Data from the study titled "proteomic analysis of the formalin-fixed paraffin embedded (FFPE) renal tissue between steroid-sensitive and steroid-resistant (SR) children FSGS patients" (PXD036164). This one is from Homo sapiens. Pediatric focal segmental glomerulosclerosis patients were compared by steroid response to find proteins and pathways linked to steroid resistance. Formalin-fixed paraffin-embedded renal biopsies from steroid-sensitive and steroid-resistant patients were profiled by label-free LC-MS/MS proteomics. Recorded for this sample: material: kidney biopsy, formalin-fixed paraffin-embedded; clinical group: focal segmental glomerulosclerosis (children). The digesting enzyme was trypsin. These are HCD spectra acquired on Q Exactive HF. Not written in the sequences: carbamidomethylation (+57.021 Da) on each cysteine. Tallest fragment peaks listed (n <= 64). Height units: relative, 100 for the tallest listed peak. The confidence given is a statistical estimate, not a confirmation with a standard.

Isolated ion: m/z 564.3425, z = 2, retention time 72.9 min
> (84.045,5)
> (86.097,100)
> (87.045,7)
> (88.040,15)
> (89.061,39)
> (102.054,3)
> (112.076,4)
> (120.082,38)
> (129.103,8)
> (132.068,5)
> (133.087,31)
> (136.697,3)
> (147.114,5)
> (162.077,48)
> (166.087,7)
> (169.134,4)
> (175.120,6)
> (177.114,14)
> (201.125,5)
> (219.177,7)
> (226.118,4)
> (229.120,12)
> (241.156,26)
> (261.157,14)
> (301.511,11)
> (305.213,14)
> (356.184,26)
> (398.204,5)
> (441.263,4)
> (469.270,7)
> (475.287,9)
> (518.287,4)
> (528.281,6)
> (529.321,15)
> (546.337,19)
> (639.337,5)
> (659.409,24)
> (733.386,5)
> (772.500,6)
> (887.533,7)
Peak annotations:
86.097,immonium L/I
88.040,immonium D
129.103,y1-H2O
147.114,y1
241.156,b2
261.157,y2
356.184,b3
469.270,b4
475.287,y4
546.337,y5
659.409,y6
772.500,y7
887.533,y8
ID: [Formyl]-VLDIIATINK
ID confidence: 0.85
Modifications: formylation on the N-terminus | Monoisotopic mass: 1126.6598 Da | Precursor error: +9.5 ppm | Matched intensity: 46% | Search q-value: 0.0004 | Protein: Beta-hexosaminidase subunit beta (HEXB, P07686) | Neutral mass: 1126.670 Da